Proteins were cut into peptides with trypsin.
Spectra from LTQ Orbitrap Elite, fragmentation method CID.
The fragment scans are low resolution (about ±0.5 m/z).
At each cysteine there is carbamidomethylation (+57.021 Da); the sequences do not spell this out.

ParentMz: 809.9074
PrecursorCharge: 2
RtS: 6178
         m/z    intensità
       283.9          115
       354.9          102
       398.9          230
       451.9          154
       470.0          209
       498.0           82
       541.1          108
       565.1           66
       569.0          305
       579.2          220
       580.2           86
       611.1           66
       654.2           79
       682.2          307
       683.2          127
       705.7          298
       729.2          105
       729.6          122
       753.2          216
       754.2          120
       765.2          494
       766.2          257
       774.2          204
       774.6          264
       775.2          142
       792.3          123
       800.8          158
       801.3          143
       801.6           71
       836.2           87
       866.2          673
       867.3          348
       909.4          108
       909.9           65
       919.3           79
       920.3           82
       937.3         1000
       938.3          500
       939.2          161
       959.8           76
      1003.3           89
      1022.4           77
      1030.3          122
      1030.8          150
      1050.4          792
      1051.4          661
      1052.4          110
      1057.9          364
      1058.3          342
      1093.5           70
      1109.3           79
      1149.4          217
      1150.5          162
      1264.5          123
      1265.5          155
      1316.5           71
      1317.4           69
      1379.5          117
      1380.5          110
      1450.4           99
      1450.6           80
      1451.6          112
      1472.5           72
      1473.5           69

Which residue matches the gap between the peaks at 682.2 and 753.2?
They sit 71.0 apart, and that matches alanine (A) (residue mass 71.0).

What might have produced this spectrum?
APADDVLATWFEGVK
Confidence: 99%
Could also be: nothing close

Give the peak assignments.
- 937.3: y8+
- 1050.4: y9+
- 866.2: y7+
- 1051.4: y9+ M+1
- 938.3: y8+ M+1
- 765.2: y6+
- 867.3: y7+ M+1
- 682.2: b7+
- 569.0: b6+
- 766.2: y6+ M+1
- 579.2: y5+
- 1149.4: y10+
- 753.2: b8+
- 470.0: b5+
- 774.2: y14++
- 1150.5: y10+ M+1
- 800.8: p-H2O++
- 451.9: b5-H2O+
- 683.2: b7+ M+1
- 1264.5: y11+
- 754.2: b8+ M+1
- 1379.5: y12+
- 1380.5: y12+ M+1
- 541.1: a6+
- 354.9: b4+
- 1450.4: y13+
- 836.2: b9-H2O+
- 580.2: y5+ M+1
- 920.3: y8-NH3+
- 654.2: a7+
- 919.3: y8-H2O+
- 1022.4: b10-H2O+
- 1472.5: b14+
- 1316.5: b12+
- 1317.4: b12+ M+1
- 1473.5: b14+ M+1

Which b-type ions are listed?
b4, b5, b6, b7, b8, b12 and b14.

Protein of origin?
Parvulin-like PPIase (A4A59_30010, A0A154IBF1, Rhizobium leguminosarum), residues 207 to 221; number of other genes with the same peptide: 9.

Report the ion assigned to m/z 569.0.
Ion: b6+. m/z: 569.0. Corresponds to the first 6 residues (APADDV), charge 1+.

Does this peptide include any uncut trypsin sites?
There are none.